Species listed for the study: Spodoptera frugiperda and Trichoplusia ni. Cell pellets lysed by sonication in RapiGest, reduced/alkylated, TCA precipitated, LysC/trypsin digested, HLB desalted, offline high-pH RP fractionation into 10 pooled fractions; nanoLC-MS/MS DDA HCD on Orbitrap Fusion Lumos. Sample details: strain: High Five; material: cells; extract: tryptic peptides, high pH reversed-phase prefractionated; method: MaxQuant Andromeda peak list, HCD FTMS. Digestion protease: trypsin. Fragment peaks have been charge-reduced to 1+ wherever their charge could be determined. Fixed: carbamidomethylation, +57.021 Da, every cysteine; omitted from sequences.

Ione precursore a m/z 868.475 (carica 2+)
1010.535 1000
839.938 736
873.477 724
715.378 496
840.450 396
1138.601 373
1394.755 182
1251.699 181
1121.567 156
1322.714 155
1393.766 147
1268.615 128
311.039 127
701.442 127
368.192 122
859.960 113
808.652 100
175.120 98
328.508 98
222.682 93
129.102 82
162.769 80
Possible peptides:
#1 GVSVAALQHGDVISIGGR - highly likely, 90%
Calculated mass: 1734.9377 Da
Cleavages seen: 8 of 17
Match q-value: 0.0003
Protein match: Serine/arginine repetitive matrix protein 2-like (LOC113508830, A0A7E5X5N9)
Location: 73-90
Residues whose order the peaks leave open: G1-V4, G10-D11, V12-G17
Ions assigned: a2 (129.10), y1 (175.12), y7 (701.44), precursor-NH3++ (859.96), y9 (873.48), y10 (1010.54), y11-NH3 (1121.57), y11 (1138.60), y12 (1251.70), y13 (1322.71), y14 (1393.77)